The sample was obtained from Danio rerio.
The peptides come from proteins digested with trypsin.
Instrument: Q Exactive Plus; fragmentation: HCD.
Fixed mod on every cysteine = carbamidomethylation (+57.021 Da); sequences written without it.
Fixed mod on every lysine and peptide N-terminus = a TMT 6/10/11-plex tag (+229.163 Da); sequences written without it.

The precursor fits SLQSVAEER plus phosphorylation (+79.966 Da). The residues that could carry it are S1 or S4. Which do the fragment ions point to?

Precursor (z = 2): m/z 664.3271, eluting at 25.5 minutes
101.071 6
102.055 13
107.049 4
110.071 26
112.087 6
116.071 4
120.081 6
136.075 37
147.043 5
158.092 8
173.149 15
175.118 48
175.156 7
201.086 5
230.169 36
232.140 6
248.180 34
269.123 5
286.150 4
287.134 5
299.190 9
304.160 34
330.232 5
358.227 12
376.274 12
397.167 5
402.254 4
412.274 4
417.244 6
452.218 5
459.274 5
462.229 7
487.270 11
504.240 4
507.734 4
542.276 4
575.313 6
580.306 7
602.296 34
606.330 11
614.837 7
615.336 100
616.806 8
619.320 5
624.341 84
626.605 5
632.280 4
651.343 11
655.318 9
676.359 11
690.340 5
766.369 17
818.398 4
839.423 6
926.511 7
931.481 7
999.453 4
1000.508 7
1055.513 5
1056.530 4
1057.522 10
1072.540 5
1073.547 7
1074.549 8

The peptide is S(ph)LQSVAEER; the site is S1. S1 fits b1 at 397.167, y6 at 690.340 and y8 at 931.481; the alternative, S4, fails to.

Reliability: 99%
Matched peaks:
y1: 175.118
y2: 304.160
y4: 504.240
y6: 690.340
y7: 818.398
y8: 931.481
b1: 397.167
y1-17: 158.092
y2-18: 286.150
y2-17: 287.134
b2-98: 412.274
b7-98: 926.511
p-98^2: 615.336
p-18^2: 655.318
Imm-Q: 101.071
Imm-E: 102.055
Imm-R-17: 112.087
tag ion: 230.169